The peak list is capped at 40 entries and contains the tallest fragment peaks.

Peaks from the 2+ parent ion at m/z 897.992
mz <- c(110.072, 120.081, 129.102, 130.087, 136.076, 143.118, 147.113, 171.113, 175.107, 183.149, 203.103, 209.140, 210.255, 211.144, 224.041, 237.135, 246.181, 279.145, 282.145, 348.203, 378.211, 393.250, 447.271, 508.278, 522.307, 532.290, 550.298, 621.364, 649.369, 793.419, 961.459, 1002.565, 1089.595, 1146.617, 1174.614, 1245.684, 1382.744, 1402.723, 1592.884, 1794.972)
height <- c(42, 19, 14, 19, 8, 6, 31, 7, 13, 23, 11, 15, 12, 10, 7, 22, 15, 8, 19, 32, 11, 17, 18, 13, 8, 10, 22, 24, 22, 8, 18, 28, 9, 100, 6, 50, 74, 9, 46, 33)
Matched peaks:
y1 +K 147.113
y2 +V 246.181
y3 +F 393.250
y4 +D 508.278
y5 +L 621.364
y9 1002.565
y10 +S 1089.595
y11 +G 1146.617
y12 +V 1245.684
y13 +H 1382.744
y15 +PI 1592.884
b2 +TT 203.103
b5 +PIH 550.298
b6 +V 649.369
b8 +GS 793.419
b12 1174.614
b14 +LD 1402.723
y1-H2O 129.102
y1-NH3 130.087
b3-H2O 282.145
b5-H2O 532.290
a2 175.107
a5 522.307
precursor 1794.972
internal-GI-CO 143.118
internal-GI 171.113
internal-PI-CO 183.149
internal-HV-CO 209.140
internal-PI 211.144
internal-HV 237.135
internal-PIH 348.203
internal-PIHV 447.271
imm. H 110.072
imm. F 120.081
Sequence: TTPIHVGSPNGILDFVK (near certain, 99%)
PTMs: none
Elemental formula: C82H131N21O24
Theoretical neutral mass: 1793.9676 Da
Share of listed intensity explained: 93%
Bonds covered: 11 of 16
From protein: Uncharacterized UDP-glucosyltransferase YdhE (ydhE, O05496)
Species: Bacillus subtilis
Measured neutral mass: 1793.969 Da

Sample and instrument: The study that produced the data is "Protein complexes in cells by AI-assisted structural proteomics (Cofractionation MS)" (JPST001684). Sample organism: Bacillus subtilis subsp. subtilis str. 168. Sample details: strain: 168. The sample was digested using trypsin. MS used: Q Exactive.